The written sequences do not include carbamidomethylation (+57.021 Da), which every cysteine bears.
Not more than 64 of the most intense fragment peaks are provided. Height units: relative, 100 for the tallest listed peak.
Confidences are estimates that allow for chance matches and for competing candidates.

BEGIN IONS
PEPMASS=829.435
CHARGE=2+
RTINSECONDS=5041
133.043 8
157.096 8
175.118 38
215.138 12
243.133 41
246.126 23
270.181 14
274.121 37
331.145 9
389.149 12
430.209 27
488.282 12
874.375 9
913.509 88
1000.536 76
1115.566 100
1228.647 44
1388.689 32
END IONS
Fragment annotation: y1 +R at 175.118; y4 +VVD at 488.282; y9 at 913.509; y10 +S at 1000.536; y11 +D at 1115.566; y12 +L at 1228.647; y13 +C at 1388.689; b2 +GV at 157.096; b3 +I at 270.181; b4 +C at 430.209; int IC-CO at 246.126; int IC at 274.121; int CLD at 389.149; immonium C(cam) at 133.043
Matches:
1. GVICLDSPSGAIVVDR (prob. 0.99)
Chemical formula: C70H120N20O24S | Cleavages seen: 8 of 15 | Stretches of unproven order: G1-V2, P8-I12, V13-D15

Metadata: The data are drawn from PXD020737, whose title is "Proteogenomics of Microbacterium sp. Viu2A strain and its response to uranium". Species of origin: Microbacterium sp. Shotgun proteomics of the bacterium Microbacterium sp. Viu2A exposed to 10 µM uranyl nitrate versus an unexposed control. Cells were sampled 30 min, 4 h and 24 h after exposure, and proteins were identified against a database derived from the strain's complete genome. Sample details: strain: Viu2A. The sample was digested using trypsin. Measured on Q Exactive HF.